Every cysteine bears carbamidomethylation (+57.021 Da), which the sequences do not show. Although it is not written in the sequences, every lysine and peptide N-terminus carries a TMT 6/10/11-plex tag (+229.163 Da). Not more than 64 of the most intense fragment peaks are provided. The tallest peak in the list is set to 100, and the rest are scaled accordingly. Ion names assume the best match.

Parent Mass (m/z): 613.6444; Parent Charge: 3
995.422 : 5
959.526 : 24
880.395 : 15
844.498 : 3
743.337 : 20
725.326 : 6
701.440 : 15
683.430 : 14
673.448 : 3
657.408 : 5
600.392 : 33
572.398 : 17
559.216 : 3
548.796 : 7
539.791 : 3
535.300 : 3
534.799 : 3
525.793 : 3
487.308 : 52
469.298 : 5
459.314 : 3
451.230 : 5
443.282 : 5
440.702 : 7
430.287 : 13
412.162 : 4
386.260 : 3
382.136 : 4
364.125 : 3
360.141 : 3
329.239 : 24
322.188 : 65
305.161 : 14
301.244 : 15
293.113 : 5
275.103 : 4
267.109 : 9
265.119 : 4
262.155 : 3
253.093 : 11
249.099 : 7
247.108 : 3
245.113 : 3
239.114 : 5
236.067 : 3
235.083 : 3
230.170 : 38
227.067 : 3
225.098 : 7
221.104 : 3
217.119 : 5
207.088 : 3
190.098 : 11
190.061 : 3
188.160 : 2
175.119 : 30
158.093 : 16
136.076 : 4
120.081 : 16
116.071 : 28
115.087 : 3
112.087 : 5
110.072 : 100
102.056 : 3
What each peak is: 175.12 [y1 +R] | 322.19 [y2 +F] | 451.23 [y3 +E] | 743.34 [y5 +EY] | 880.40 [y6 +H] | 440.70 [y6^2] | 995.42 [y7 +D] | 329.24 [b1 +V] | 430.29 [b2 +T] | 487.31 [b3 +G] | 600.39 [b4 +L] | 701.44 [b5 +T] | 844.50 [b6 +E[+14.0157]] | 959.53 [b7 +D] | 548.80 [b8^2 +H] | 158.09 [y1-NH3] | 305.16 [y2-NH3] | 725.33 [y5-H2O] | 469.30 [b3-H2O] | 683.43 [b5-H2O] | 539.79 [b8-H2O^2] | 301.24 [a1] | 459.31 [a3] | 572.40 [a4] | 673.45 [a5] | 217.12 [int. TE[+14.0157]-CO] | 225.10 [int. DH-CO] | 239.11 [int. HE-CO] | 245.11 [int. TE[+14.0157]] | 249.10 [int. HE-H2O] | 253.09 [int. DH] | 265.12 [int. EY-CO] | 267.11 [int. HE] | 275.10 [int. EY-H2O] | 293.11 [int. EY] | 360.14 [int. TE[+14.0157]D] | 364.13 [int. DHE-H2O] | 382.14 [int. DHE] | 559.22 [int. HEYE] | 102.06 [imm E] | 110.07 [imm H] | 112.09 [imm R-NH3] | 120.08 [imm F] | 136.08 [imm Y] | 230.17 [whole tag]
Plausible peptides: {"VTGLTE[+14.0157]DHEYEFR": "strong"}
PTMs: methylation on E6 | Elemental formula: C79[13C]4H124N19[15N]O27 | Theoretical neutral mass: 1837.9049 Da | Precursor error: +3.5 ppm | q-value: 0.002 | Protein match: Titin (Ttn, A2ASS6) | Organism: Mus musculus | Observed mass: 1837.911 Da | Order not shown by the fragments: E9-Y10

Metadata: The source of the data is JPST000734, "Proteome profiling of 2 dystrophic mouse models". Taxon: Mus musculus. Sample details: strain: C57BL/6 background; material: tibialis anterior muscle; health: mixed: healthy and Duchenne muscular dystrophy models; time: 16 weeks of age; multiplexed genotypes: wild type, mdx, mdx52 (3 mice each); fraction: IEF fraction 63. Proteins were subjected to digestion with trypsin. The spectra come from Q Exactive, and fragmentation was by HCD.